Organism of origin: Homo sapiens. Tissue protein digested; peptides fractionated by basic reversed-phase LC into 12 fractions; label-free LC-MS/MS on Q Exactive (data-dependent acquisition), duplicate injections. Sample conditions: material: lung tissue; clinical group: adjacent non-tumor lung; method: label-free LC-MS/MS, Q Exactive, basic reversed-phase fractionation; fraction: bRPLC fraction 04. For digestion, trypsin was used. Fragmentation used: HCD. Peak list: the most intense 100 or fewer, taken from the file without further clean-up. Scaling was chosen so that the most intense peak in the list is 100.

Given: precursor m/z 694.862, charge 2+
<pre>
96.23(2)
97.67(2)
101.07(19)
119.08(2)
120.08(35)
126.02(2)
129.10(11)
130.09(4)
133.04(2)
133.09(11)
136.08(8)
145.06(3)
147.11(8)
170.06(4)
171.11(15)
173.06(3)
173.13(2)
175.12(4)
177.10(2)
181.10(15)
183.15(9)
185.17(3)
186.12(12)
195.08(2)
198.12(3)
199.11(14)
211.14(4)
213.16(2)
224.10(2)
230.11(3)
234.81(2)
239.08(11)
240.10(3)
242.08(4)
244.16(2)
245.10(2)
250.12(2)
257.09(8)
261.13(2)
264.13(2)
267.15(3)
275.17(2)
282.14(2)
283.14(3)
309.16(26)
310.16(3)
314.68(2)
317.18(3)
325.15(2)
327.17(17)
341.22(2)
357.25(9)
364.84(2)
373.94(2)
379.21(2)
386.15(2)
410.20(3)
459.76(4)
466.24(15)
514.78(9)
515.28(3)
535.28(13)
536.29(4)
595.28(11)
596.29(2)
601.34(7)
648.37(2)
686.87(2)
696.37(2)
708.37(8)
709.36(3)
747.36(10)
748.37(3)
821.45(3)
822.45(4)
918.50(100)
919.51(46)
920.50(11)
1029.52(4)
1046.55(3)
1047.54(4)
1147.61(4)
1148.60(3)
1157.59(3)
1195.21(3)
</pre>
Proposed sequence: [Carbamyl]-TPTQPLLESGFR
ID confidence: almost certain
Alternatives: none
Mods: carbamylation on the N-terminus
Molecular formula: C61H97N17O20
Calculated monoisotopic mass: 1387.7096 Da
Intensity explained: 52%
Backbone bonds with an ion: 9 of 11
Protein: Tensin-1 (TNS1, Q9HBL0)
Position in protein: 1209-1220
Annotation: 101.07: imm Q, 120.08: imm F, 145.06: b(1), 175.12: y(1), 224.10: b(2)-18, 309.16: internal PTQ-18, 310.16: internal PTQ-18+i, 325.15: b(3)-18, 327.17: internal PTQ, 379.21: y(3), 459.76: y(8)^2, 466.24: y(4), 514.78: y(9)-18^2, 515.28: y(9)-18^2+i, 595.28: y(5), 596.29: y(5)+i, 708.37: y(6), 821.45: y(7), 918.50: y(8), 919.51: y(8)+i, 1147.61: y(10)